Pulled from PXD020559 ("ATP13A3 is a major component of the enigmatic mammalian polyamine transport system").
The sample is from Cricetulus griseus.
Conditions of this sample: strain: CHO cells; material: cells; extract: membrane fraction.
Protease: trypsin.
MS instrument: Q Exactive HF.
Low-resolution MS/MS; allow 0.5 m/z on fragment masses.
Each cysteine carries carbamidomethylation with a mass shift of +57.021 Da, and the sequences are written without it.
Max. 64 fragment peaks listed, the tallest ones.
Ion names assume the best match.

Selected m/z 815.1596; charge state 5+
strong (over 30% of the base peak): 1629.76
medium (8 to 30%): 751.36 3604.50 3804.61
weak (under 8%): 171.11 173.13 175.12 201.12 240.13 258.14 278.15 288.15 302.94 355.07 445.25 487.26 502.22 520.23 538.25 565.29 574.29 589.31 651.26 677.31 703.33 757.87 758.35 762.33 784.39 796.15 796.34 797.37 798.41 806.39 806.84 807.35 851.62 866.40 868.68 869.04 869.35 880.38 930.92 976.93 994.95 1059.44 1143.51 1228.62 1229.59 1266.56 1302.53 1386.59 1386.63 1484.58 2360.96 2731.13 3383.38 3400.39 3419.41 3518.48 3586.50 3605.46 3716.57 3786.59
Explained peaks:
y1 +R	175.12
y2 +L	288.15
y11++	703.33
b11	1302.53
b28++	1629.76
y6-NH3	796.34
y11-H2O	1386.63
b31-NH3	3604.50
b31-NH3 isotope	3605.46
Top candidate: GGGCECEEYYPNCEVVFMGMANIHAIRNSFQYLR (60%); or VTSSSSQFSSRDSTQFSDSGSADDVDEFEIQDADIRR (5%)
Precursor neutral mass: 4070.762 Da